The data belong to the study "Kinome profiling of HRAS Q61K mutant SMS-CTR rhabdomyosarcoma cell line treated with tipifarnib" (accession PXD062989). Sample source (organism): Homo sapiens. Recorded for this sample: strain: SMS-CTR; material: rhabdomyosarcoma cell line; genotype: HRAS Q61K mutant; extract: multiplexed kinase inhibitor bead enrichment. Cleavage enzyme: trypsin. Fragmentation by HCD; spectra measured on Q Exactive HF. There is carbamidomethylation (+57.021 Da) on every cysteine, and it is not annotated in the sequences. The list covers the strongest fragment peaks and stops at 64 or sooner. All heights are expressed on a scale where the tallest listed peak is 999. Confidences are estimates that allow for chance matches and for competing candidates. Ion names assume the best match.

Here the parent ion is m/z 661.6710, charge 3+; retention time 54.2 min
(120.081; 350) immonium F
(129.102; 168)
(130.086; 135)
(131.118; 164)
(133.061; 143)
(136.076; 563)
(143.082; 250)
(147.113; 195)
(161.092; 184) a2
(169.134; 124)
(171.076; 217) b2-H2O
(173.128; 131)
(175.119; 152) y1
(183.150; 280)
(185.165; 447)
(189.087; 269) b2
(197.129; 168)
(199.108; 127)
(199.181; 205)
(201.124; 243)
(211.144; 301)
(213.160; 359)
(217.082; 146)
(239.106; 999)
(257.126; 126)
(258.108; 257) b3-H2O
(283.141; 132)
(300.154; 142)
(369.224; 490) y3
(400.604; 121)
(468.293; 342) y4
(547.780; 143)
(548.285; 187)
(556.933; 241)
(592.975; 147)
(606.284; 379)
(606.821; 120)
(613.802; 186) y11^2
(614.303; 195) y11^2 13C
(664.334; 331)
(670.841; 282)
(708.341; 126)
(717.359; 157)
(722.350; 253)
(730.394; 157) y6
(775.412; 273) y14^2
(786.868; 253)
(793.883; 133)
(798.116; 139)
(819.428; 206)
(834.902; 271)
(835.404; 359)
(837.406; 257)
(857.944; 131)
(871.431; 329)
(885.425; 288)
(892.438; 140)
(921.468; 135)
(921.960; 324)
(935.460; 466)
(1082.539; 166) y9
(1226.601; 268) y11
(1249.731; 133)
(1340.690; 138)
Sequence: STSASPLLSGSQHFDVPPR
Confidence: 90%
Alternative assignments: nothing close
Modified residues: none | Chemical formula: C86H135N25O29 | Calculated monoisotopic mass: 1981.9858 Da | Precursor error: +2.7 ppm | Backbone bonds with an ion: 8 of 18 | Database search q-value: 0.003 | Protein's organism: Homo sapiens | Neutral mass: 1981.991 Da | Specificity: one end was not made by the enzyme | Order not fixed by the main ion series: S1-T2, S3-S5, P6-L8, S9-G10, S11-H13, F14-D15